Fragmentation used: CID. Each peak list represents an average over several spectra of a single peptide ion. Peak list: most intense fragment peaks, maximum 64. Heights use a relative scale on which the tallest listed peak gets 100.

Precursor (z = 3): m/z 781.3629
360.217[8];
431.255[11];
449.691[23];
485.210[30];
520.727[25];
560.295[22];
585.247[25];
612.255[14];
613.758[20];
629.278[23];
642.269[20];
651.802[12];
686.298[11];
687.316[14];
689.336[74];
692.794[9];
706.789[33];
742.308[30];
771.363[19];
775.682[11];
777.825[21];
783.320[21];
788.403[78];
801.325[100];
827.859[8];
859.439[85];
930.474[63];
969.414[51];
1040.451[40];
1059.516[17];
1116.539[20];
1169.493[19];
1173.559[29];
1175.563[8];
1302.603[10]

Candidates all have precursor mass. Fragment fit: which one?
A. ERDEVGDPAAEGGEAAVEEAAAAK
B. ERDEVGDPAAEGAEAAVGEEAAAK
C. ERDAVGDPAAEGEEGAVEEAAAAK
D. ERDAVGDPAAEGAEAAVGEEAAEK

A, sequence ERDEVGDPAAEGGEAAVEEAAAAK.

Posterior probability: 0.99
Peak annotations: 360.217: y4, 431.255: y5, 449.691: b8²⁺, 485.210: b9²⁺, 520.727: b10²⁺, 560.295: y6, 585.247: b11²⁺, 612.255: b5-NH3, 613.758: b12²⁺, 629.278: b5, 642.269: b13²⁺, 651.802: y14²⁺, 686.298: b6, 687.316: y15²⁺, 689.336: y7, 706.789: b14²⁺, 742.308: b15²⁺, 771.363: y17²⁺, 775.682: prec-NH3³⁺, 777.825: b16²⁺, 783.320: b7-H2O, 788.403: y8, 801.325: b7, 859.439: y9, 930.474: y10, 969.414: b9, 1040.451: b10, 1059.516: y11, 1116.539: y12, 1169.493: b11, 1173.559: y13, 1302.603: y14